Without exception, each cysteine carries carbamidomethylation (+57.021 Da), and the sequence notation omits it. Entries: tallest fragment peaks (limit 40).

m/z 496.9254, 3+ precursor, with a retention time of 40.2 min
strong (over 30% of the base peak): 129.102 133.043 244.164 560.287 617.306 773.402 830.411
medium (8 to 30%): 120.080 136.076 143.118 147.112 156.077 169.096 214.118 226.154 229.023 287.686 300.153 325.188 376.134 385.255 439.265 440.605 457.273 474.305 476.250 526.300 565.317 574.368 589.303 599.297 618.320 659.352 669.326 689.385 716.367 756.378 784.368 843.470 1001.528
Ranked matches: {"KLGGTCVNVGCVPK": "99%"}
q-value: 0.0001
Protein match: Glutathione reductase, mitochondrial (GSR, P00390)
Protein positions: 97-110
Protein's organism: Homo sapiens
Residues whose order the peaks leave open: K1-T5, G10-V12
What each peak is: 129.102: y1-H2O, 244.164: y2, 560.287: y5, 617.306: b6, 133.043: C(cam) immonium, 830.411: b8, 773.402: y7, 659.352: y6, 457.273: b5, 756.378: y7-NH3, 300.153: b6-H2O^2, 147.112: y1, 439.265: b5-H2O, 599.297: b6-H2O, 226.154: y2-H2O, 214.118: int(VN), 716.367: b7

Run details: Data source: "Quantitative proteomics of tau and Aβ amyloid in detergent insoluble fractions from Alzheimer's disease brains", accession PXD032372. Organism(s): Homo sapiens. Recorded for this sample: material: frontal cortex; clinical group: Alzheimer's disease. Digestion was done with Lys-N. Measured on Orbitrap Eclipse (HCD).